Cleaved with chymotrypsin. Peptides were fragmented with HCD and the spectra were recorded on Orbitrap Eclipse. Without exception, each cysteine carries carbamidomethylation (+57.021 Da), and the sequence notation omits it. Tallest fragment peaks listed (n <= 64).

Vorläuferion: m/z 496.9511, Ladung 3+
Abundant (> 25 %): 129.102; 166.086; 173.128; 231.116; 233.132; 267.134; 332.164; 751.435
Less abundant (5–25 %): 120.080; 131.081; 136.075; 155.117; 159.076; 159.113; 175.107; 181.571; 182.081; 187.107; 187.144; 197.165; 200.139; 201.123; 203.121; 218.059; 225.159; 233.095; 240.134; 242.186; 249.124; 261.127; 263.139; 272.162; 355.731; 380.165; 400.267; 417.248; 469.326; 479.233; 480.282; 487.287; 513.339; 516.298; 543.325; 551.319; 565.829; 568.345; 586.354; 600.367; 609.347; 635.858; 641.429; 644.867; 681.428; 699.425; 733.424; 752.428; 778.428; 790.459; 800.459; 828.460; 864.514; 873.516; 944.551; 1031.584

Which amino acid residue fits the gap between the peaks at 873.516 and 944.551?
The separation is 71.035, consistent with alanine (A) at residue mass 71.037.

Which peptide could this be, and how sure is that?
  SIASVSASQKIREL, high, 99%

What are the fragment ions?
173.128 a2 | 201.123 b2 | 644.867 y12^2+ | 1031.584 y9 | 873.516 y7 | 609.347 y11^2+ | 944.551 y8 | 516.298 y9^2+ | 565.829 y10^2+ | 272.162 b3 | 417.248 y3 | 635.858 y12-H2O^2+

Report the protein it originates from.
D-glutamate cyclase, mitochondrial (DGLUCY, Q7Z3D6), residues 285 to 298.